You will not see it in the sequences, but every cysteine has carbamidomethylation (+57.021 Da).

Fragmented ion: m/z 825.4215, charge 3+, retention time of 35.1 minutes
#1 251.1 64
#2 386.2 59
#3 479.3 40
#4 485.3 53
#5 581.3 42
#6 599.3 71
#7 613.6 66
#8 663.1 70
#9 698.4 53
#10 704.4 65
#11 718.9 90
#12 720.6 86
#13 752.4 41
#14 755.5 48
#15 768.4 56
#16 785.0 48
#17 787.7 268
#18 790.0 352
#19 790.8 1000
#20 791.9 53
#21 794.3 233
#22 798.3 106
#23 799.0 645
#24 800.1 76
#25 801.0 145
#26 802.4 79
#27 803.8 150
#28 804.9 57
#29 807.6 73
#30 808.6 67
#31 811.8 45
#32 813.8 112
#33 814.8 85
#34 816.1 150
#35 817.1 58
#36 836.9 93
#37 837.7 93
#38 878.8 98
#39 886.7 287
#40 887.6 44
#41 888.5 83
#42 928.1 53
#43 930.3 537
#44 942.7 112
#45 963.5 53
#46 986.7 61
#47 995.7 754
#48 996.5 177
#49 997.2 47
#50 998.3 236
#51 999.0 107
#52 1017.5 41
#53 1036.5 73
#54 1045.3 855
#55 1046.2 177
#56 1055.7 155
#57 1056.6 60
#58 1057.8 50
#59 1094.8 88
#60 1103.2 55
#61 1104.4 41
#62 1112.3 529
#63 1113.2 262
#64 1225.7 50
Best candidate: TANVVMSNAFDVPAIAVDTHVFR
Assignment confidence: almost certain
Other possibilities: -
Modified residues: none; Elemental formula: C110H172N30O33S; Precursor mass error: +0.1 ppm; Explained intensity: 33%; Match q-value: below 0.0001; Protein's organism: Eubacterium limosum; Neutral mass: 2473.243 Da; Stretches of unproven order: T1-N3, N8-A9, P13-R23
Marked peaks: 1225.7 is y(11), 613.6 is y(11) 2+, 663.1 is y(12) 2+, 720.6 is y(13) 2+, 794.3 is y(14) 2+, 886.7 is y(16) 2+, 930.3 is y(17) 2+, 995.7 is y(18) 2+, 1045.3 is y(19) 2+, 1094.8 is y(20) 2+, 386.2 is b(4), 485.3 is b(5), 888.5 is b(9), 599.3 is b(6)-NH3, 1017.5 is b(10)-H2O

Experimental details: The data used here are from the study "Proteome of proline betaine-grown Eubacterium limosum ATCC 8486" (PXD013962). Material from Eubacterium limosum was analysed. Sample conditions: strain: ATCC 8486; material: cells; medium: defined medium with 50 mM proline betaine; treatment: growth substrate proline betaine. Digestion: trypsin. Spectrometer: Orbitrap Fusion. Fragment m/z values are accurate only to about 0.5.